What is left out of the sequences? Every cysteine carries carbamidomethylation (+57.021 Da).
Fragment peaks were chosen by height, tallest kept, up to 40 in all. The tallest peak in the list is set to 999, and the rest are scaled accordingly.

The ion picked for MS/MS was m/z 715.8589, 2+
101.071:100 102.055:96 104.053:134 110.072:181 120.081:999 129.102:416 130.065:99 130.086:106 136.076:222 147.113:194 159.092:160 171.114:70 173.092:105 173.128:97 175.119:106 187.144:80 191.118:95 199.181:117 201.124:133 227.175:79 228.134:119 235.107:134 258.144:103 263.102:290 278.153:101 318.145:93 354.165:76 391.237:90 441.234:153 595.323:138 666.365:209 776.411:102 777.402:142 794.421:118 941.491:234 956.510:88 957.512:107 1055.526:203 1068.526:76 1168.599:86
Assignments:
ion	m/z
Q immonium	101.07
M immonium	104.05
F immonium	120.08
y1-H2O	129.10
y1-NH3	130.09
y1	147.11
internal LN	228.13
a2	235.11
b2	263.10
y2	278.15
y3	391.24
y5	595.32
y6	666.37
y7-NH3	777.40
y7	794.42
y8	941.49
y9	1055.53
Ranking:
- FDLNFQAGFLMK	99%
Molecular formula: C68H99N15O17S | Precursor neutral mass: 1429.703 Da

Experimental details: Source organism: Homo sapiens. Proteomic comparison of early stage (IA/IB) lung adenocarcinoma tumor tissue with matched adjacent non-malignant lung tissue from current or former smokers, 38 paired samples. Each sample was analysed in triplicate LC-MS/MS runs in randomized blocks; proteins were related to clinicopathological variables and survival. Sample details: material: lung tissue; clinical group: lung adenocarcinoma tumor; method: nanoLC-MS/MS, Q Exactive Plus, data-dependent, label-free. Fragmentation method: HCD.